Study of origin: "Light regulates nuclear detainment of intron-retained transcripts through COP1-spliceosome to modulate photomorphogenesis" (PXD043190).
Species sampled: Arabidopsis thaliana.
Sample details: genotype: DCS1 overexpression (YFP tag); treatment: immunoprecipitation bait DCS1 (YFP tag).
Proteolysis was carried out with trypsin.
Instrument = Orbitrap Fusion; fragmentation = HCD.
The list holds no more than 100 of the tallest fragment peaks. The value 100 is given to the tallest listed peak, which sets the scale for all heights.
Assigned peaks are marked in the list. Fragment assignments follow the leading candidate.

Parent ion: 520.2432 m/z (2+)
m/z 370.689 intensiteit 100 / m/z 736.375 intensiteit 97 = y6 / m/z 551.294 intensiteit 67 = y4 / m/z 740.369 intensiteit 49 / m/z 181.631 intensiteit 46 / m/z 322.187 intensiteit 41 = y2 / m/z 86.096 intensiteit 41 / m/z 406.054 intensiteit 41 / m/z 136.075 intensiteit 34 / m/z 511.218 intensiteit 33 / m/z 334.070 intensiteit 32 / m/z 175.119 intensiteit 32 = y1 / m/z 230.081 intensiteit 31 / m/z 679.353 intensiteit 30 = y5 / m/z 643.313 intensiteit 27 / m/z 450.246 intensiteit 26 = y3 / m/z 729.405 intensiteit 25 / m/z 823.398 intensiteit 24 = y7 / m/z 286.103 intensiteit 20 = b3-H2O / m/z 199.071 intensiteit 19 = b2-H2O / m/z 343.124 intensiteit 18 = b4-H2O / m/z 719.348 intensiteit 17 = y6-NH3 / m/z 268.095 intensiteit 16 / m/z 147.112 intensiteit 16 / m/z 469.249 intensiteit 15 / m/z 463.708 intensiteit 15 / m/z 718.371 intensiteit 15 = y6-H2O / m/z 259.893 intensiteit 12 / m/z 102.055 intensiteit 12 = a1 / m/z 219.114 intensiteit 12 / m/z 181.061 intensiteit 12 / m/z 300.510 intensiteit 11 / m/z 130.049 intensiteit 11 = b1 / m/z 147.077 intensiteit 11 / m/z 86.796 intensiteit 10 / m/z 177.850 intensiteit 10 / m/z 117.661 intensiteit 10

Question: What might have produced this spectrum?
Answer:
  [+42.0106]-SSSGQTQFR (confidence 99%)

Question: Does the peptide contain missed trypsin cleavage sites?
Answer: No missed sites.

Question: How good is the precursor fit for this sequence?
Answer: The calculated m/z is 520.2438, so the error is -1.1 ppm.